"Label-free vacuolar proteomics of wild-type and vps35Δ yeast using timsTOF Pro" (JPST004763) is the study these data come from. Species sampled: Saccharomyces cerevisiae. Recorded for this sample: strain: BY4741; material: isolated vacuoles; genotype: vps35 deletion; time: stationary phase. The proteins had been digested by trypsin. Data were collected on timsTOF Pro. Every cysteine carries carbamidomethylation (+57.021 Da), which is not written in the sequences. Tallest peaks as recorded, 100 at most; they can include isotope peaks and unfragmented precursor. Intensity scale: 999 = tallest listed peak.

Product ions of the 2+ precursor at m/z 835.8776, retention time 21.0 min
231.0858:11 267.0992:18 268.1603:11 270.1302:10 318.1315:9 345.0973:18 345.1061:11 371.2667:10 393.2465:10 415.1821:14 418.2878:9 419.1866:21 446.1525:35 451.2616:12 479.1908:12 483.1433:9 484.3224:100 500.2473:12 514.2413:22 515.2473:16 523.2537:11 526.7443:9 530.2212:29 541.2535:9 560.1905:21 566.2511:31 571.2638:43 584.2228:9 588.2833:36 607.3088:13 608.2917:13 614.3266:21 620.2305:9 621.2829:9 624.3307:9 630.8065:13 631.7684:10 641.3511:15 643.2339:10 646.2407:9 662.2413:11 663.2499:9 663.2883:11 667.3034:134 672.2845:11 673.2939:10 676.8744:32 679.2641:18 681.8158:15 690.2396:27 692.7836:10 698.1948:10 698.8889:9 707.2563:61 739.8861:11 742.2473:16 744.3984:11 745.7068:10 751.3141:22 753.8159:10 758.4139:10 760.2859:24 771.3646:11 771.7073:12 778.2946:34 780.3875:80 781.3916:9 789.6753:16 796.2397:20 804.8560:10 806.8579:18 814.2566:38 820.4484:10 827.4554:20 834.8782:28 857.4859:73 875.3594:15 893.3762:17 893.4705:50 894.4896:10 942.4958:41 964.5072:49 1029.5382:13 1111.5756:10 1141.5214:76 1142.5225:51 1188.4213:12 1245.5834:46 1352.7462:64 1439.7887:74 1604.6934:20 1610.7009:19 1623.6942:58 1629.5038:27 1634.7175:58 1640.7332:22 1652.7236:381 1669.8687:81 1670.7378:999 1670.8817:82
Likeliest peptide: NDDTNFALITFDER (90%)
Theoretical neutral mass: 1669.7584 Da | Precursor mass error: -10.6 ppm | Intensity explained: 16% | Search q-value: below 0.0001 | Protein match: Pleckstrin homology domain protein OPY1 (OPY1, P38271) | Protein positions: 282-295 | Protein's organism: Saccharomyces cerevisiae | Measured neutral mass: 1669.741 Da | Residues whose order the peaks leave open: N1-D3, D12-R14
Annotation: 667.3034: y5 | 780.3875: y6 | 707.2563: b6 | 893.4705: y7 | 964.5072: y8 | 446.1525: b4 | 778.2946: b7 | 566.2511: y4 | 690.2396: b6-17 | 760.2859: b7-18 | 560.1905: b5 | 419.1866: y3 | 679.2641: a6 | 345.1061: b3 | 1111.5756: y9 | 781.3916: y6 iso1